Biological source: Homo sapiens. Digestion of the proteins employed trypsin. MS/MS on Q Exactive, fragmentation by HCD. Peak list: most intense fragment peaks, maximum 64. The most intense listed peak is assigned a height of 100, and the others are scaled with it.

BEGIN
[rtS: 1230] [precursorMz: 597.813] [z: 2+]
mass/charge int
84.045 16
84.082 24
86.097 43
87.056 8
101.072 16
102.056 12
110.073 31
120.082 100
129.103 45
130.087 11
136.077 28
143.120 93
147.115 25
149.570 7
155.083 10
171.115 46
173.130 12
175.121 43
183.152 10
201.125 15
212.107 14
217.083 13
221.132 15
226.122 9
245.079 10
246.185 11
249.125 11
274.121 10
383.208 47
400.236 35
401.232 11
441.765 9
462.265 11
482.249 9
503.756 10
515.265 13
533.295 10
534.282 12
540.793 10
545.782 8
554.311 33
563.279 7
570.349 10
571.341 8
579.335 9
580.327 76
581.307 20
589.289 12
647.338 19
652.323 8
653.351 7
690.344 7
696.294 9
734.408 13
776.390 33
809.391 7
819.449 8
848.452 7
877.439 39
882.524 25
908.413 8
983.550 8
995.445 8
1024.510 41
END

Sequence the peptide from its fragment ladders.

The precursor ion at m/z 597.813 carries charge 2+, so its neutral mass is 1193.611 Da.

y series, read from the C-terminus, beginning at water plus a proton (19.018):
y1 147.115: +128.097 = K
y2 246.185: +99.070 = V
y4 462.265: +216.080 = maybe D + T, or E + S; order not shown
y5 533.295: +71.030 = A
y6 647.338: +114.043 = N
y7 776.390: +129.052 = E
y8 877.439: +101.049 = T
y9 1024.510: +147.071 = F
End of the y ladder to MH+: 170.11 = maybe A + V, or G + L/I; order not shown

That gives [170.11]FTENA[216.080]VK; these steps do not settle the rest.

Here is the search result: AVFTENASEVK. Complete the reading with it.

Gap 170.11 -> AV (170.106)
Gap 216.080 -> SE (216.075)
Its calculated mass is 1193.593 Da, and the precursor gives 1193.611.

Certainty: high
Peak annotations: {"84.045": "immonium E-H2O", "84.082": "immonium K-NH3", "87.056": "immonium N", "102.056": "immonium E", "120.082": "immonium F", "129.103": "y_1-H2O", "130.087": "y_1-NH3", "143.120": "a_2", "147.115": "y_1", "171.115": "b_2", "246.185": "y_2", "462.265": "y_4", "503.756": "y_9-H2O++", "533.295": "y_5", "647.338": "y_6", "776.390": "y_7", "877.439": "y_8", "1024.510": "y_9"}